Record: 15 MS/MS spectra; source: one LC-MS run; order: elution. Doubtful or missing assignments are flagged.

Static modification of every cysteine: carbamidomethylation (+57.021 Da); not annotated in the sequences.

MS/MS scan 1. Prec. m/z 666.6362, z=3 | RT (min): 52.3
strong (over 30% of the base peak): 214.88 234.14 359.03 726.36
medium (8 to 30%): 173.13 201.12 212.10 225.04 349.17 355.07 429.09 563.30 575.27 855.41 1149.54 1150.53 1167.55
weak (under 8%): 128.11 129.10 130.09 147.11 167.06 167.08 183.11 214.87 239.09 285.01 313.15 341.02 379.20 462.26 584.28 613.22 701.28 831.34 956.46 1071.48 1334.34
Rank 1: VTTDQN[Deamidated]GNPNTEYTIDSK (moderate); else VTTDQNGN[Deamidated]PNTEYTIDSK (very weak)
Interpreted peaks for the first candidate:
y2 234.14
y6 726.36
a2 173.13
y5 563.30
y10-H2O²⁺ 575.27
y10-NH3 1150.53
y10 1167.55
y3 349.17
b2 201.12
y7 855.41
int. NP 212.10
y10-H2O 1149.54
y8 956.46
int. PNT 313.15
y4 462.26
b2-H2O 183.11
y10²⁺ 584.28
b8 831.34
y1-H2O 129.10
y1-NH3 130.09
y1 147.11

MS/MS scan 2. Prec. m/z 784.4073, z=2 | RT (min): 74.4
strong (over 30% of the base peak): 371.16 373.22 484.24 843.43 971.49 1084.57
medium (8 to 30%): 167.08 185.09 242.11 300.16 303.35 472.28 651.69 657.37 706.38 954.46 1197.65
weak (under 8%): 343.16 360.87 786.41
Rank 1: [Acetyl]-AAGEILQGEGQVPTR (strong)
Mods: acetylation on the N-terminus
Monoisotopic mass: 1566.8002 Da
Matched intensity: 94%
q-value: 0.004
Stretches of unproven order: A1-A2, G10-Q11, P13-R15
Interpreted peaks:
b4 371.16
y8 843.43
y10 1084.57
y3 373.22
y9 971.49
b5 484.24
b2-H2O 167.08
b3 242.11
int. GEI 300.16
b2 185.09
y11 1197.65
y6 657.37
y9-NH3 954.46
y4 472.28
a4 343.16
y7 786.41

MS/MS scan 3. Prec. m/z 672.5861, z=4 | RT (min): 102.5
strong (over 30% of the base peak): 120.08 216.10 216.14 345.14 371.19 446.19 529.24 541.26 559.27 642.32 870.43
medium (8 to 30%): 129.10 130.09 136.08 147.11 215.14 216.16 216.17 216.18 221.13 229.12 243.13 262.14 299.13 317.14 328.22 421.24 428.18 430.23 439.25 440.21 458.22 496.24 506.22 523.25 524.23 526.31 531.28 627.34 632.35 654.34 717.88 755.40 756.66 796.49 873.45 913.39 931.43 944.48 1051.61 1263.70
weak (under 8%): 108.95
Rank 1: RAGEDIIDFSM[Oxidation]GNPDGPTPKPIVDK at M+2 (strong)
Mods: oxidation on M11
Monoisotopic mass: 2684.3116 Da
Matched intensity: 30%
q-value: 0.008
Stretches of unproven order: R1-D5, F9-M11, G12-N13, P14-D15, G16-T18, P19-V23
Interpreted peaks:
b5 529.24
b8 870.43
b6 642.32
F immonium 120.08
y1 147.11
y14²⁺ 717.88
y12²⁺ 632.35
y7 796.49
b7 755.40
y12 1263.70
y10²⁺ 526.31
y10 1051.61
y2 262.14
y1-H2O 129.10
y1-NH3 130.09

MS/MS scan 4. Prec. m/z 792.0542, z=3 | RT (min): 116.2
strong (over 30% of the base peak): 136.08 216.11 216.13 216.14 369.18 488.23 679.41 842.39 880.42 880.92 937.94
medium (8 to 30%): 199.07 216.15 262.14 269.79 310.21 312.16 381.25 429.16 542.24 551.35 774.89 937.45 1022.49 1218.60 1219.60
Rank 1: ESLGLNPDTDIFTKPEQPEDK at M+1 (strong)
Mods: none
Monoisotopic mass: 2372.1384 Da
Matched intensity: 62%
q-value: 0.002
Stretches of unproven order: E1-L3, G4-L5, P7-I11, F12-K14, P15-Q17, P18-E19, D20-K21
Interpreted peaks:
y15²⁺ iso1 880.92
y15²⁺ 880.42
y7 842.39
y16²⁺ iso1 937.94
b4-H2O 369.18
y4 488.23
b3-H2O 312.16
y10 iso1 1219.60
y16²⁺ 937.45
y10 1218.60
int. PDTDI 542.24
int. PDTD 429.16
b2-H2O 199.07
y2 262.14
y18²⁺ 1022.49

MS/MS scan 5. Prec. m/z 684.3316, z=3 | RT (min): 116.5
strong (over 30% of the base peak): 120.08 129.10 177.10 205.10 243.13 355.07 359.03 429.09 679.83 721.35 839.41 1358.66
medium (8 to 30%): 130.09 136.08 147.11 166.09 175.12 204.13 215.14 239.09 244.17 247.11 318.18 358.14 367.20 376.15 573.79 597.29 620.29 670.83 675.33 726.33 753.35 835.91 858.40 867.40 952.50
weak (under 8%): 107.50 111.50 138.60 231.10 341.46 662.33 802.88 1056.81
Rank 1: GFLEVM[Oxidation]PDGHIVE[Methyl]TEYGK (weak)
Interpreted peaks:
a2 177.10
y12 1358.66
y12²⁺ 679.83
F immonium 120.08
int. LE 243.13
y1-H2O 129.10
b2 205.10
y13-CH4SO²⁺ 721.35
y7 839.41
int. LE-CO 215.14
Y immonium 136.08
y8 952.50
y3 367.20
int. VM[Oxidation] 247.11
y2 204.13
y13²⁺ 753.35
y5 597.29
y15-H2O²⁺ 858.40
b3 318.18
y1 147.11
int. EVM[Oxidation]-H2O 358.14
int. EVM[Oxidation] 376.15
y12-H2O²⁺ 670.83
y1-NH3 130.09
y10²⁺ 573.79
y15²⁺ 867.40
int. TE 231.10
y14²⁺ 802.88

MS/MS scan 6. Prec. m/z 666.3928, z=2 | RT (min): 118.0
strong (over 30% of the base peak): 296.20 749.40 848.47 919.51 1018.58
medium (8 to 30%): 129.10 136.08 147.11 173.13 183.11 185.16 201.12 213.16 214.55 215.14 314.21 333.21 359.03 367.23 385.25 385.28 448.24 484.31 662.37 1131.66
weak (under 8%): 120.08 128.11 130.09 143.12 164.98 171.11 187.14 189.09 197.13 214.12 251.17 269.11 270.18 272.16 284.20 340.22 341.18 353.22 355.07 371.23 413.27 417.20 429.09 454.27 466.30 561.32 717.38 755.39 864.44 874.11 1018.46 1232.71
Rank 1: none found

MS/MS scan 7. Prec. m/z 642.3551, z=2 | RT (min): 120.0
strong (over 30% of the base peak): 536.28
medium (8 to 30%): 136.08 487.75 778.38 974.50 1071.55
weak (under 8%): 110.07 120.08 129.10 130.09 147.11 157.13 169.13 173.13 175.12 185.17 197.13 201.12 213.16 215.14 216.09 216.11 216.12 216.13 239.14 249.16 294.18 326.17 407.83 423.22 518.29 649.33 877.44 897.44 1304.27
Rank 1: unknown

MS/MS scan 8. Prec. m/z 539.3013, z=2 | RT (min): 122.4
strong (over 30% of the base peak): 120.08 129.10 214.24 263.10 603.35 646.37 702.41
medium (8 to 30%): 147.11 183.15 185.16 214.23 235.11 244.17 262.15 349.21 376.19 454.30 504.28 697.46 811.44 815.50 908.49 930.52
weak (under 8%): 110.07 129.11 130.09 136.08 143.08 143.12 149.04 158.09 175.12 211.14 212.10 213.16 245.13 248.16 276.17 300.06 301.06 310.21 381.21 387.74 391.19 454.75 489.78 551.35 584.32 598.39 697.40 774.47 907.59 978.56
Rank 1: FDLVVVE[Methyl]SR (strong)
Mods: methylation on E7
Monoisotopic mass: 1076.5866 Da
Matched intensity: 44%
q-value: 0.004
Stretches of unproven order: V6-E7
Interpreted peaks:
y5 603.35
F immonium 120.08
y6 702.41
b2 263.10
y4 504.28
y7 815.50
a2 235.11
y2 262.15
b3 376.19
int. LV-CO 185.16
y8 930.52
y1 175.12
int. LV 213.16
y1-NH3 158.09
y2-NH3 245.13

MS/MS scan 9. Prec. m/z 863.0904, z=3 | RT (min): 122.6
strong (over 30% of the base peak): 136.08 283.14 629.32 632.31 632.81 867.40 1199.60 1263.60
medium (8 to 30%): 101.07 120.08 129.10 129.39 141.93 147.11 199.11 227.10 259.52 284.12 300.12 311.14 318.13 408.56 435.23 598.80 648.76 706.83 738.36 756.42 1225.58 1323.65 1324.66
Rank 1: YFQEGTAADKLVPEGIEGM[Oxidation]VPYR at M+1 (weak)
Interpreted peaks:
y11 1263.60
y11-CH4SO 1199.60
y7 867.40
a2 283.14
Y immonium 136.08
y11²⁺ iso1 632.81
y11²⁺ 632.31
b12 iso1 1324.66
y3 435.23
F immonium 120.08
b12 1323.65
int. PEG 284.12
y6 738.36
Q immonium 101.07
b2 311.14
int. PE-CO 199.11
int. PE 227.10

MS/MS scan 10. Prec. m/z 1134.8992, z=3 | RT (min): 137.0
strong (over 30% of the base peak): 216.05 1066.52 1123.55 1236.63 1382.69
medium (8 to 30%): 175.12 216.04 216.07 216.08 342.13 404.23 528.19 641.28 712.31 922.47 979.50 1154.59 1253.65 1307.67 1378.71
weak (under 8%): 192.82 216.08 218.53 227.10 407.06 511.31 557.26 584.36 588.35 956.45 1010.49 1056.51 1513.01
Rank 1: HIFILSGN[Deamidated]GDVVEPEDGELAAIGSGGNYAISAAR at M+2 (strong)
Mods: deamidation on N8
Monoisotopic mass: 3399.6583 Da
Matched intensity: 73%
Stretches of unproven order: H1-I4, L5-V11, P14-L19, G26-Y28, A29-I30, S31-A33
Interpreted peaks:
y12 1123.55
b13 1382.69
y11 1066.52
y13 1236.63
int. PEDGE 528.19
b12 1253.65
y4 404.23
y10 979.50
y9 922.47
int. PED 342.13
y15 1378.71
b11 1154.59
y1 175.12
y14 1307.67
int. PEDGEL 641.28
y6 588.35
int. EP 227.10
b4 511.31

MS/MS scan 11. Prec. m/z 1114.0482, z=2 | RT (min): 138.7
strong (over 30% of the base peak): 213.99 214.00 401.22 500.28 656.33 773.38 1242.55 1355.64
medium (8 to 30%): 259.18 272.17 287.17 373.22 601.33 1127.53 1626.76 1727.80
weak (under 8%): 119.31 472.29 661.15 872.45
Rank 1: [Delta:H(2)C(2)]-IFNVTGDVIDGGEEVPADTPR (strong)
Mods: an acetaldehyde adduct on the N-terminus
Monoisotopic mass: 2226.0804 Da
Matched intensity: 83%
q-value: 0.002
Stretches of unproven order: I1-F2, G6-D7, G11-V15, P16-D18, P20-R21
Interpreted peaks:
y6 656.33
b3 401.22
b7 773.38
y13 1355.64
y12 1242.55
b4 500.28
y3 373.22
y17 1727.80
b2 287.17
y16 1626.76
y11 1127.53
a2 259.18
b5 601.33
y2 272.17
a4 472.29
b8 872.45

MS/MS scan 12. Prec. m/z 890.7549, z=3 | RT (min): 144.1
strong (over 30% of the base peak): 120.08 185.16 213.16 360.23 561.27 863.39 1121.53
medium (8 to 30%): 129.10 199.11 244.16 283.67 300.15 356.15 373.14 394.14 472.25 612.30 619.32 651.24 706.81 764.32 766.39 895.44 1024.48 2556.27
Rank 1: IVFMDAGEIVEENTPEEFFNNPK at M+1 (strong)
Mods: none
Monoisotopic mass: 2668.2367 Da
Matched intensity: 91%
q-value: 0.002
Stretches of unproven order: I1-V2, M4-E8, I9-T14, P22-K23
Interpreted peaks:
y9 1121.53
a2 185.16
b2 213.16
F immonium 120.08
y9²⁺ 561.27
b3 360.23
b8 863.39
y2 244.16
y8 1024.48
y7 895.44
y4 472.25
int. FMD 394.14
y6 766.39
int. GEI 300.15
int. EEN 373.14
int. TP 199.11
y5 619.32
y1-H2O 129.10
int. PEEFFN 764.32
int. PEE 356.15

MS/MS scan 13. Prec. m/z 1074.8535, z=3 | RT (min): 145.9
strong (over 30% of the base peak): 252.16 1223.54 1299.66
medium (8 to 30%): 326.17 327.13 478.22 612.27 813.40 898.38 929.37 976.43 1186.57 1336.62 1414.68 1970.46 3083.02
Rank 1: KIENDNFDPLIDQTLELPDITGFDSDEK at M+1 (strong)
Mods: none
Monoisotopic mass: 3220.5299 Da
Matched intensity: 76%
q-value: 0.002
Stretches of unproven order: K1-D8, P9-L10, Q13-E16, P18-I20, T21-D24, S25-K28
Interpreted peaks:
y11 1223.54
b11 1299.66
y8 898.38
b10 1186.57
b8 976.43
int. DPL 326.17
y4 478.22
b12 1414.68
b14-H2O²⁺ 813.40
y12 1336.62
y11²⁺ 612.27

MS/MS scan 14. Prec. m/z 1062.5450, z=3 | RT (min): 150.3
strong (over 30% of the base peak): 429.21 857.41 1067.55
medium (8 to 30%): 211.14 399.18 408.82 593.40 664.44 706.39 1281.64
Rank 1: LGLPIVAPVDTNCDPDLIDVPIPGNDDAIR at M+1 (weak)
Interpreted peaks:
y10 1067.55
y8 857.41
y8²⁺ 429.21
b7 664.44
b6 593.40
y12 1281.64
int. LP 211.14

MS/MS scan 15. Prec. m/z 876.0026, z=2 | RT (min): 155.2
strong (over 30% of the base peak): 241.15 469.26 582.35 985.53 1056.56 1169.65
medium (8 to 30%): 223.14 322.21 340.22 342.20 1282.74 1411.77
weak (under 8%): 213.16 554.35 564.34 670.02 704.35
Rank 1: [Delta:H(2)C(2)]-LTVELIAPIALEEGTR (weak)
Interpreted peaks:
y9 985.53
b4 469.26
y10 1056.56
y11 1169.65
b5 582.35
b2 241.15
b2-H2O 223.14
b3-H2O 322.21
y13 1411.77
int. VEL 342.20
y12 1282.74
b3 340.22
a2 213.16
y6 704.35
a5 554.35
b5-H2O 564.34

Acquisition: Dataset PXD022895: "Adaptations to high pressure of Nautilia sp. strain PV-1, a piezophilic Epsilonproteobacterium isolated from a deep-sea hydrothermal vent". Taxonomy: Nautilia sp. PV-1. Conditions of this sample: strain: PV-1; material: cells; genome: NZ_CP026530. Proteins were digested with trypsin. Spectrometer: Q Exactive HF.